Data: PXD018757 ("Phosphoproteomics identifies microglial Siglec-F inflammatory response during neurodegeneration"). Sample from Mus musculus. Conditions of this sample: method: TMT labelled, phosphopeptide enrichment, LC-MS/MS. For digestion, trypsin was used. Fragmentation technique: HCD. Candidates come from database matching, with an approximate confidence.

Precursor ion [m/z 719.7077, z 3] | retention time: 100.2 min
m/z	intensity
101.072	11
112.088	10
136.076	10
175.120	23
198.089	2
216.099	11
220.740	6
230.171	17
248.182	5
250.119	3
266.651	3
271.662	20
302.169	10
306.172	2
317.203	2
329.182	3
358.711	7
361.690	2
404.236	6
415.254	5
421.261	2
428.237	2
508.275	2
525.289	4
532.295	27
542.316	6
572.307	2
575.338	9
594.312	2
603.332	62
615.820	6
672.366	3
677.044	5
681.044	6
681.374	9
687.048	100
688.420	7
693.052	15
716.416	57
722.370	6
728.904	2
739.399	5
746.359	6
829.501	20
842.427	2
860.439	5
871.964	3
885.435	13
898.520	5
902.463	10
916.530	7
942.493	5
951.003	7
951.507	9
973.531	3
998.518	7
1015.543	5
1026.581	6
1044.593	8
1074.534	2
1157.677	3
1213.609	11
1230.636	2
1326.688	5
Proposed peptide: [TMT6plex]-SSQALLSQLYQS[Phospho]PNRR [near certain]
Precursor error: +3.3 ppm; Cleavages seen: 11 of 15; Source protein: ELAV-like protein 4 (Elavl4, Q61701); Position in protein: 222-237; Protein's organism: Mus musculus; Observed mass: 2156.101 Da; Residues whose order the peaks leave open: Y10-S12, P13-R15
Peak annotations: imm. Q = 101.072 | imm. R-NH3 = 112.088 | imm. Y = 136.076 | y1 = 175.120 | internal SQ-H2O = 198.089 | internal SQ = 216.099 | cleaved tag = 230.171 | y4(2+) = 271.662 | y5-H3PO4(2+) = 306.172 | b1 = 317.203 | internal LSQ = 329.182 | b2 = 404.236 | y3-NH3 = 428.237 | y8-H3PO4(2+) = 508.275 | y4-NH3 = 525.289 | b3 = 532.295 | y4 = 542.316 | y9-H3PO4(2+) = 572.307 | a4 = 575.338 | b4 = 603.332 | y10-H3PO4(2+) = 615.820 | y11-H3PO4(2+) = 672.366 | parent-H3PO4(3+) = 687.048 | a5 = 688.420 | b5 = 716.416 | y12-H3PO4(2+) = 728.904 | y6-H3PO4 = 739.399 | b6 = 829.501 | y15-H3PO4(2+) = 871.964 | b7-H2O = 898.520 | y7-H3PO4 = 902.463 | b7 = 916.530 | y8-H3PO4 = 1015.543 | b8-H2O = 1026.581 | b8 = 1044.593 | b9 = 1157.677 | y10-H3PO4 = 1230.636